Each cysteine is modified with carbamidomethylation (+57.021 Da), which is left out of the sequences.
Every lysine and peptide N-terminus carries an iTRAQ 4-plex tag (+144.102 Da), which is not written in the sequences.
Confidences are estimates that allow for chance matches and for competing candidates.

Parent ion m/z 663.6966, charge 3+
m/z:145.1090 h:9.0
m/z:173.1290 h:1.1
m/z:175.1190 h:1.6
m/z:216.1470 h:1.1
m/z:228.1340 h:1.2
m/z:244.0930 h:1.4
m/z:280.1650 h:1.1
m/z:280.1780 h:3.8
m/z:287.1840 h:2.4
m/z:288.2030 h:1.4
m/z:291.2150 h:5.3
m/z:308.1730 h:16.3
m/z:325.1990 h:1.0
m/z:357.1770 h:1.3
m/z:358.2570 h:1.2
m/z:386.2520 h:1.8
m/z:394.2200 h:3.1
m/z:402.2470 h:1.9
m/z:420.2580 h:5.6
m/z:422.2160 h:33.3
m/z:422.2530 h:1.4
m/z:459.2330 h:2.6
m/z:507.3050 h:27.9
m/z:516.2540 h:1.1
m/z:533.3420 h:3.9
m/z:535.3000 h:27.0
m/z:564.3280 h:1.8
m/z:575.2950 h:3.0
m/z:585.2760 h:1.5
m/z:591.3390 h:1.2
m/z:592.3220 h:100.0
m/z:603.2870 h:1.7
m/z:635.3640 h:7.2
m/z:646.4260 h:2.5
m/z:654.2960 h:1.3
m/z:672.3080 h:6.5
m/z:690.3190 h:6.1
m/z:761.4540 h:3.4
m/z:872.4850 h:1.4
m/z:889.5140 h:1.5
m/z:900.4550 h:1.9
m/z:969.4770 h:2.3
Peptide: AQDGSSPLSLQDLIEK
Match confidence: almost certain
Formula: C80[13C]6H145N21[15N]2O30
Calculated monoisotopic mass: 1988.0670 Da
Precursor mass error: +0.5 ppm
Bond coverage: 12 of 15
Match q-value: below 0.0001
Source protein: Protein transport protein Sec31A (Sec31a, Q3UPL0)
Protein positions: 707-722
Stretches of unproven order: Q2-D3, P7-L8, S9-L10
Matched peaks: 145.1090 -> intact tag, 216.1470 -> b1, 291.2150 -> y1, 402.2470 -> y2-18, 420.2580 -> y2, 459.2330 -> b3, 516.2540 -> b4, 533.3420 -> y3, 575.2950 -> a5, 585.2760 -> b5-18, 603.2870 -> b5, 646.4260 -> y4, 672.3080 -> b6-18, 690.3190 -> b6, 761.4540 -> y5, 872.4850 -> y6-17, 889.5140 -> y6, 900.4550 -> b8, 969.4770 -> b9-18

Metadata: Material from Mus musculus was analysed. The proteins underwent trypsin digestion. The peptides were measured on Q Exactive.